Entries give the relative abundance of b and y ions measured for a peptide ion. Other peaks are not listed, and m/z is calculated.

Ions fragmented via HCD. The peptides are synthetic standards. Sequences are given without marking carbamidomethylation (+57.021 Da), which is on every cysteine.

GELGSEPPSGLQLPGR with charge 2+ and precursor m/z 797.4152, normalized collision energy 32
175.119 4 y1
187.071 10 b2
232.140 1 y2
300.155 4 b3
329.193 24 y3
357.177 3 b4
442.277 6 y4
444.209 1 b5
462.767 10 y9++
511.293 82 y10++
570.336 5 y5
573.251 2 b6
683.420 2 y6
740.441 5 y7
827.473 5 y8
924.526 20 y9
1021.579 100 y10
1150.621 7 y11
1237.654 6 y12
1265.637 2 b13
1294.675 9 y13

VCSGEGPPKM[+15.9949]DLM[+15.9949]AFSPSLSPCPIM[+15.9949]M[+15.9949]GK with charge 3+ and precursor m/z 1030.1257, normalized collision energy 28
147.113 4 y1
204.134 8 y2
260.106 33 b2
306.148 5 y5++
347.138 6 b3
351.170 13 y3
404.160 4 b4
434.690 3 y7++
483.216 28 y8++
498.205 18 y4
526.732 9 y9++
533.202 12 b5
583.274 3 y10++
587.747 5 b11++
590.224 8 b6
675.317 31 y12++
708.342 62 y6
717.807 12 b13++
718.833 7 y13++
753.325 16 b14++
826.859 5 b15++
868.373 9 y7
870.375 11 b16++
912.424 5 b9
965.425 100 y8
1052.457 44 y9
1059.460 3 b10
1165.541 12 y10
1174.487 8 b11
1252.573 11 y11
1287.571 11 b12
1349.626 47 y12
1371.619 3 y25++
1434.606 3 b13
1436.658 19 y13
1505.643 7 b14
1583.727 5 y14
1652.712 6 b15
1654.764 4 y15
1739.744 7 b16

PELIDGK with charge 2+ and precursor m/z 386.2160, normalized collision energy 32
147.113 100 y1
204.134 84 y2
227.103 87 b2
319.161 49 y3
340.187 31 b3
432.245 38 y4
545.329 40 y5
674.372 27 y6